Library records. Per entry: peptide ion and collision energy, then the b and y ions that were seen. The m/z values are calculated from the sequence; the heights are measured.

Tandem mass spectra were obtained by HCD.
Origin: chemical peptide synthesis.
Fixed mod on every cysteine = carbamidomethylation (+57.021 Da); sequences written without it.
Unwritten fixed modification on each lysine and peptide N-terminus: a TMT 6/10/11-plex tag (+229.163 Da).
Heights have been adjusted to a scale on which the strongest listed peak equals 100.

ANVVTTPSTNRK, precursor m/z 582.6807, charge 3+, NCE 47
301.207	45	b1+
376.276	52	y1+
415.250	96	b2+
466.280	17	y6++
514.319	100	b3+
516.804	6	y7++
532.377	5	y2+
613.387	45	b4+
714.435	14	b5+
815.482	7	b6+
834.500	9	y5+
931.552	21	y6+
1133.648	11	y8+
1232.716	10	y9+

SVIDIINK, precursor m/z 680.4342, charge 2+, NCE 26
317.202	17	b1+
376.276	16	y1+
416.271	30	b2+
490.319	33	y2+
529.355	27	b3+
603.403	31	y3+
644.382	100	b4+
716.487	87	y4+
757.466	27	b5+
831.514	29	y5+
870.550	22	b6+
944.598	25	y6+
984.593	9	b7+
1043.666	13	y7+

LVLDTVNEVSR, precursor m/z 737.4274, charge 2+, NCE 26
175.119	16	y1+
262.151	4	y2+
343.254	64	b1+
361.219	25	y3+
442.323	48	b2+
555.407	19	b3+
604.305	6	y5+
670.434	97	b4+
771.481	8	b5+
804.421	100	y7+
870.550	18	b6+
919.448	23	y8+
984.593	8	b7+
1032.532	43	y9+
1113.635	32	b8+
1131.600	59	y10+
1212.704	13	b9+
1299.736	12	b10+

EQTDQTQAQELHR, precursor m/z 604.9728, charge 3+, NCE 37
156.593	1	y2++
175.119	34	y1+
213.135	1	y3++
312.178	20	y2+
341.685	1	y5++
359.213	15	b1+
377.204	3	y6++
425.262	25	y3+
487.271	41	b2+
491.757	2	y8++
554.305	31	y4+
588.319	32	b3+
682.363	43	y5+
703.346	100	b4+
753.400	78	y6+
831.405	42	b5+
881.459	32	y7+
932.452	14	b6+
982.506	17	y8+
1060.511	5	b7+
1110.565	2	y9+
1131.548	3	b8+

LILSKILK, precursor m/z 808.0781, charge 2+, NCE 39
343.254	100	b1+
376.276	79	y1+
456.338	76	b2+
489.360	48	y2+
507.360	19	b5++
523.871	9	y5++
563.902	15	b6++
569.422	49	b3+
580.413	22	y6++
602.444	33	y3+
620.444	24	b7++
636.955	31	y7++
656.454	14	b4+
959.702	17	y4+
1013.712	30	b5+
1046.734	43	y5+
1126.796	26	b6+
1159.818	39	y6+
1239.880	17	b7+
1272.902	27	y7+

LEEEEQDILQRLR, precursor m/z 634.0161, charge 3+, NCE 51
175.119	100	y1+
286.685	2	y4++
288.203	30	y2+
343.254	78	b1+
399.769	15	y6++
444.304	32	y3+
457.283	1	y7++
472.297	97	b2+
572.363	5	y4+
601.339	67	b3+
685.447	4	y5+
730.382	36	b4+
859.425	9	b5+
1102.510	7	b7+

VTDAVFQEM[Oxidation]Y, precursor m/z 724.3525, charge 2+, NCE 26
182.081	2	y1+
329.117	20	y2+
329.239	1	b1+
458.159	7	y3+
545.313	7	b3+
586.218	3	y4+
616.350	16	b4+
715.419	100	b5+
733.286	6	y5+
862.487	48	b6+
990.546	37	b7+
1119.588	30	b8+
1266.624	1	b9+

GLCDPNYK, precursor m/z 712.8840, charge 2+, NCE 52
287.192	100	b1+
376.276	25	y1+
400.276	29	b2+
539.339	9	y2+
560.306	11	b3+
653.382	4	y3+
675.333	23	b4+
750.435	7	y4+